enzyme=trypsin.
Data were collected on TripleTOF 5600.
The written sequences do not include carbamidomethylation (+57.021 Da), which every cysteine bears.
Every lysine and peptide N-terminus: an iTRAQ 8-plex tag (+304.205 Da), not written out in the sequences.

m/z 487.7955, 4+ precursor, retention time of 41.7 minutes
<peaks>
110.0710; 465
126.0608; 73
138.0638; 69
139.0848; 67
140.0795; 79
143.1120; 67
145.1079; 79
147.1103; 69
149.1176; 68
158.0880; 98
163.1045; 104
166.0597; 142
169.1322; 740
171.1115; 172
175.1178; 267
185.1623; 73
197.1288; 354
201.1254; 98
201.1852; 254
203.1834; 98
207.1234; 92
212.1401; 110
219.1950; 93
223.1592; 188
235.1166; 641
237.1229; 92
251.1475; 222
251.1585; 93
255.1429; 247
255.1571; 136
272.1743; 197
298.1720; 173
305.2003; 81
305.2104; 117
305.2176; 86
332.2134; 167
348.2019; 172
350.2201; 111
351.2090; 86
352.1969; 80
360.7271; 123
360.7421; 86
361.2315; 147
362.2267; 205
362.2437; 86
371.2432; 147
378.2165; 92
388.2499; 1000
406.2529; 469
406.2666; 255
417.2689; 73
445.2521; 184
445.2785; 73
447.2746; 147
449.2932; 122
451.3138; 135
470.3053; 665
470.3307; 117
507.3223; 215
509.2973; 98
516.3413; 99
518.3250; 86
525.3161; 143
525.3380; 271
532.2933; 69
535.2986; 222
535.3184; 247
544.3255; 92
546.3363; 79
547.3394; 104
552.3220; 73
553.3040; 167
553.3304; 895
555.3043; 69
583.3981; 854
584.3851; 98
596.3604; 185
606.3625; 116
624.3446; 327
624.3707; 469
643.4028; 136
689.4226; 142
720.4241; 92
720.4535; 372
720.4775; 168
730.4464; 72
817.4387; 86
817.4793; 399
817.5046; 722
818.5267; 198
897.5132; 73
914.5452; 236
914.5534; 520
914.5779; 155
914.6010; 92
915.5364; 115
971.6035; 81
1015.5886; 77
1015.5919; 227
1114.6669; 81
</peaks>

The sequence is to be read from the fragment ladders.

The precursor's neutral mass is 1947.153 Da, given m/z 487.7955 and charge 4+.

From a start of water plus a proton (19.018), the y ions read from the C-terminal end:
y1 175.1178: +156.1000 = R
y2 272.1743: +97.0565 = P
y3 371.2432: +99.0689 = V
y4 470.3053: +99.0621 = V
y5 583.3981: +113.0928 = L/I
y6 720.4535: +137.0554 = H
y7 817.5046: +97.0511 = P
y8 914.5534: +97.0488 = P
y9 1015.5919: +101.0385 = T
y10 1114.6669: +99.0750 = V
Step from the last y ion to MH+: 833.49 = an unread stretch

b series, read from the N-terminus, starting from a proton (1.007):
b1 406.2666: +405.2593 = T with the terminal +304.21
b2 553.3304: +147.0638 = F
b3 624.3707: +71.0403 = A

The complement of y 1114.6669 lies 210.13 from b 624.3707: a gap that fits L/I + P (order open)

So far the sequence reads TFA(210.13 Da)VTPPHLVVPR, with masses in place of the unread parts. I and L are not distinguished.

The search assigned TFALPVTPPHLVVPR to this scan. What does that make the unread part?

LP weighs 210.137, for the gap of 210.13.
Its calculated mass is 1947.161 Da, and the precursor gives 1947.153.

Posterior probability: 0.99
Ions assigned: 110.0710 is immonium H; 175.1178 is y1; 255.1429 is y2-NH3; 272.1743 is y2; 305.2104 is cleaved tag; 348.2019 is internal PHL; 350.2201 is internal HLV; 360.7271 is y6 2+; 371.2432 is y3; 406.2666 is b1; 447.2746 is internal PHLV; 470.3053 is y4; 525.3380 is a2; 535.3184 is b2-H2O; 544.3255 is internal PPHLV; 546.3363 is internal PHLVV; 553.3304 is b2; 583.3981 is y5; 596.3604 is a3; 606.3625 is y11 2+; 624.3707 is b3; 689.4226 is y13-H2O 2+; 720.4535 is y6; 817.5046 is y7; 897.5132 is y8-NH3; 914.5534 is y8; 1015.5919 is y9; 1114.6669 is y10